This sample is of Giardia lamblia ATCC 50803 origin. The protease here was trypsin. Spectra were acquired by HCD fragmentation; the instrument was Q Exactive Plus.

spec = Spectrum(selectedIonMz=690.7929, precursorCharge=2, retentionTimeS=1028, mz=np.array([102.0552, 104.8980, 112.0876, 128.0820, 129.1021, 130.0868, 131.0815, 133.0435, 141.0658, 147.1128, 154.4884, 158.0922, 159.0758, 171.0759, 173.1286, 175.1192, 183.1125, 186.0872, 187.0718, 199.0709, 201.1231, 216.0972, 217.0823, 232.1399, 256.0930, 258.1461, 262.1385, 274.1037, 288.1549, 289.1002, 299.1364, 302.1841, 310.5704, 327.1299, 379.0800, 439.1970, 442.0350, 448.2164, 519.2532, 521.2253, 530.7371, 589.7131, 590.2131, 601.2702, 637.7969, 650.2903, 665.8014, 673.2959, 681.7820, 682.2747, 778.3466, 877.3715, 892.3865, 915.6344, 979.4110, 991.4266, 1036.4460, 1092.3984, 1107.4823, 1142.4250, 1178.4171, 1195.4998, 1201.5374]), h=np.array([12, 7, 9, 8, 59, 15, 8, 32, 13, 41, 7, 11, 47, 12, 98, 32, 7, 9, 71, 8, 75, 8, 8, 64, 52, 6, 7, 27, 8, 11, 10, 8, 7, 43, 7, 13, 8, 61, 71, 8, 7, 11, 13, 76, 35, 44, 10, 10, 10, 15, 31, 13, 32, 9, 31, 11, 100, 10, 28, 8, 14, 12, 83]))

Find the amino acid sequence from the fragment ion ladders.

For precursor m/z 690.7929 and charge 2+: neutral mass 1379.571 Da.

y ladder, starting at 19.018 for water plus a proton, read from the C-terminus:
y1 175.1192: +156.1014 = R
y2 232.1399: +57.0207 = G
y4 448.2164: +216.0765 = a gap, perhaps D + T, or E + S
y5 519.2532: +71.0368 = A
y6 650.2903: +131.0371 = M
y7 778.3466: +128.0563 = Q
y8 892.3865: +114.0399 = N
y9 979.4110: +87.0245 = S
y10 1036.4460: +57.0350 = G
y11 1107.4823: +71.0363 = A
From the end of the y ladder to the whole peptide (MH+): 273.10 = a gap, perhaps C(+57.02) + L/I, or S + W

b series | from N-terminus | start H+ (1.007):
b? 187.0718: +186.0645 = a gap, perhaps W, or A + D, or E + G
b? 274.1037: +87.0319 = S

Partial sequence: [186.0645]SAGSNQMA[216.0765]GR.

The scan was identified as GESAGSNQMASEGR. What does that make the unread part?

Gap 186.0645 -> GE (186.064)
Gap 216.0765 -> SE (216.075)
The peptide's calculated mass is 1379.574 Da.

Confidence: high, 99%
Assignments:
m/z 102.0552: E immonium
m/z 112.0876: R-NH3 immonium
m/z 158.0922: y1-NH3
m/z 159.0758: a2
m/z 175.1192: y1
m/z 187.0718: b2
m/z 199.0709: ES-H2O internal
m/z 216.0972: SAG internal
m/z 217.0823: ES internal
m/z 232.1399: y2
m/z 256.0930: b3-H2O
m/z 274.1037: b3
m/z 327.1299: b4-H2O
m/z 448.2164: y4
m/z 519.2532: y5
m/z 650.2903: y6
m/z 681.7820: precursor-H2O++
m/z 682.2747: precursor-NH3++
m/z 778.3466: y7
m/z 892.3865: y8
m/z 979.4110: y9
m/z 1036.4460: y10
m/z 1107.4823: y11